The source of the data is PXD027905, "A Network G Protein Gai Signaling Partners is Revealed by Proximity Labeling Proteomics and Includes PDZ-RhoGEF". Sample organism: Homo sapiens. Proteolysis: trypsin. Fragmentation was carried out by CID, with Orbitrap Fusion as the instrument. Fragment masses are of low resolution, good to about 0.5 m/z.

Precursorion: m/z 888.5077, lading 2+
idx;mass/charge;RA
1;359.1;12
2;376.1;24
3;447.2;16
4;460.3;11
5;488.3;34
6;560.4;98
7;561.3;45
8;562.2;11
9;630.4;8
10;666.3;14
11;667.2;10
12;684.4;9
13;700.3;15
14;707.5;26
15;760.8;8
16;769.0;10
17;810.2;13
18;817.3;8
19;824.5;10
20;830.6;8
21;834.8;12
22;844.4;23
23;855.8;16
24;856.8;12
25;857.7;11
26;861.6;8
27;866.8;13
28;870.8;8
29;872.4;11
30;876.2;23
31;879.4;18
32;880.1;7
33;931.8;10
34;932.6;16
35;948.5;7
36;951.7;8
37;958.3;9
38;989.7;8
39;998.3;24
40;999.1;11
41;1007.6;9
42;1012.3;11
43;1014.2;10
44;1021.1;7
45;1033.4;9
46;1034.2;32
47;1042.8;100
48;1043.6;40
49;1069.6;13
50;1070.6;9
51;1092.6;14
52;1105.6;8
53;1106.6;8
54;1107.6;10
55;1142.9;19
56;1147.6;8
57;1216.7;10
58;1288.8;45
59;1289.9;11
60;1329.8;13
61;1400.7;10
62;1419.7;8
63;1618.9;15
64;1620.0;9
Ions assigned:
359.1,b1
376.1,y1
447.2,y2
460.3,a2
488.3,b2
560.4,y3
561.3,y3 13C
666.3,b4-H2O
684.4,b4
707.5,y4
844.4,y5
879.4,precursor-H2O²⁺
932.6,b6
1069.6,b7
1070.6,b7 13C
1092.6,y7
1216.7,b8
1288.8,y9
1289.9,y9 13C
1329.8,b9
1400.7,b10
Peptide: [TMT6plex]-EEPVTFHFLAK[TMT6plex] [very high, 99%]
Modified residues: a TMT 6/10/11-plex tag on the N-terminus and a TMT 6/10/11-plex tag on K11
Mass error: -0.8 ppm
Cleavages seen: 8 of 10
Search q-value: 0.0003
Protein match: Merlin (NF2, P35240)
Species: Homo sapiens
Precursor neutral mass: 1775.001 Da
Residues the ladder does not order: P3-V4, T5-F6